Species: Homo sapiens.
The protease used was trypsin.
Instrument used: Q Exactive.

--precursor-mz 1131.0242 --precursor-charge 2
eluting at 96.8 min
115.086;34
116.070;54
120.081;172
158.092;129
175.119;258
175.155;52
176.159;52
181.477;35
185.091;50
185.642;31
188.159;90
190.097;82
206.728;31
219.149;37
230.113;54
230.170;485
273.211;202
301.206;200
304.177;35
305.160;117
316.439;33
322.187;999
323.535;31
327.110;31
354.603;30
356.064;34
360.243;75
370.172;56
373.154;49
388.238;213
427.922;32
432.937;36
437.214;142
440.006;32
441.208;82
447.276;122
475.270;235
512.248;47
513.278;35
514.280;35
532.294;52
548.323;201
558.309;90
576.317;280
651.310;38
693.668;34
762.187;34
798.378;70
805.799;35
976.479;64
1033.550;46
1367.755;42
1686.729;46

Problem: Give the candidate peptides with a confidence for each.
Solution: [+229.1629]-ASSTPSSETQEEFVDDFR (99%)

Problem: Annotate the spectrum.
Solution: y1 +R (175.119) | y2 +F (322.187) | y3 +D (437.214) | y5 +VD (651.310) | y6 +F (798.378) | b1 +[+229.1629]-A (301.206) | b2 +S (388.238) | b3 +S (475.270) | b4 +T (576.317) | b8 (976.479) | y1-NH3 (158.092) | y2-H2O (304.177) | y2-NH3 (305.160) | b4-H2O (558.309) | a1 (273.211) | a2 (360.243) | a3 (447.276) | a4 (548.323) | internal-PS (185.091) | internal-TQ (230.113) | immonium F (120.081) | cleaved tag (230.170)

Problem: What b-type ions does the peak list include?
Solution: b1, b2, b3, b4 and b8.

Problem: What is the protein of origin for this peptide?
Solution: CAP-Gly domain-containing linker protein 1 (CLIP1, P30622), residues 42 to 59.

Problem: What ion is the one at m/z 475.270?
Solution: m/z 475.270 represents b3, namely the first 3 residues (ASS), charge 1+.